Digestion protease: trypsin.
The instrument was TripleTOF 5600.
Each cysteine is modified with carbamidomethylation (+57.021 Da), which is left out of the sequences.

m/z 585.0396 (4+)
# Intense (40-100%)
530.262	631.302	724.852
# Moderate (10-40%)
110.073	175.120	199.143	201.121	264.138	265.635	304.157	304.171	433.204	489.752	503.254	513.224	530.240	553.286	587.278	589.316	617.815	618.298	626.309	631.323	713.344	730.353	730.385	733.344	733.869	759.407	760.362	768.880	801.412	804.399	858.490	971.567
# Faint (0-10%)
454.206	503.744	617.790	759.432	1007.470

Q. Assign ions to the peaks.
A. 175.12 (y1 +R), 304.16 (y2 +E), 433.20 (y3 +E), 530.26 (y4 +P), 265.64 (y4 2+), 631.30 (y5 +T), 730.39 (y6 +V), 801.41 (y7 +A), 730.35 (b6), 626.31 (b11 2+), 733.34 (b13 2+ +VD), 768.88 (b14 2+ +A), 804.40 (b15 2+ +A), 513.22 (y4-NH3), 713.34 (y6-NH3), 454.21 (b8-NH3 2+), 503.25 (b9-H2O 2+), 503.74 (b9-NH3 2+), 617.79 (b11-NH3 2+), 724.85 (b13-NH3 2+), 760.36 (b14-NH3 2+), 264.14 (a2), 199.14 (internal-VV), 110.07 (imm H)

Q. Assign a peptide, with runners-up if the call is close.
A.
#1 QYTSIHHGVVEVDAAVTPEER (0.99)